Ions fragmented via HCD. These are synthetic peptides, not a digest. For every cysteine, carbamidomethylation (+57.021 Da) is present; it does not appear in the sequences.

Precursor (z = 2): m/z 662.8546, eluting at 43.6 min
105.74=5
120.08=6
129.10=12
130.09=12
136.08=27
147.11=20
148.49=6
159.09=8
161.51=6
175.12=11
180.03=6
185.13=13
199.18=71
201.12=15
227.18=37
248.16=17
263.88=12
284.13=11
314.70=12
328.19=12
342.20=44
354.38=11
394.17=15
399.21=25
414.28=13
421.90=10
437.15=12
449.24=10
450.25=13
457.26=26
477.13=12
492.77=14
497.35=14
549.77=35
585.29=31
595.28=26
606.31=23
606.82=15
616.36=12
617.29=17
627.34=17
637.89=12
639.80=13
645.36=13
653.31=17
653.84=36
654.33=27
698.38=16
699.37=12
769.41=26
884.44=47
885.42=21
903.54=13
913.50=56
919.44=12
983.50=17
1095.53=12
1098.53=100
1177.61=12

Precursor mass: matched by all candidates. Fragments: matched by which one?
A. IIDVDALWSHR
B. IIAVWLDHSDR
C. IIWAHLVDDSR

(A)
Matched b and y ions per candidate: 13 for A, 5 for B and 5 for C.

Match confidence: 99%
Marked peaks: 159.09 [Imm-W], 175.12 [y1], 185.13 [internal AL], 199.18 [a2], 227.18 [b2], 328.19 [internal IDV], 342.20 [b3], 399.21 [y3], 549.77 [y9 2+], 585.29 [y4], 606.31 [y10 2+], 627.34 [b6], 653.84 [prec-H2O 2+], 698.38 [y5], 769.41 [y6], 884.44 [y7], 983.50 [y8], 1098.53 [y9]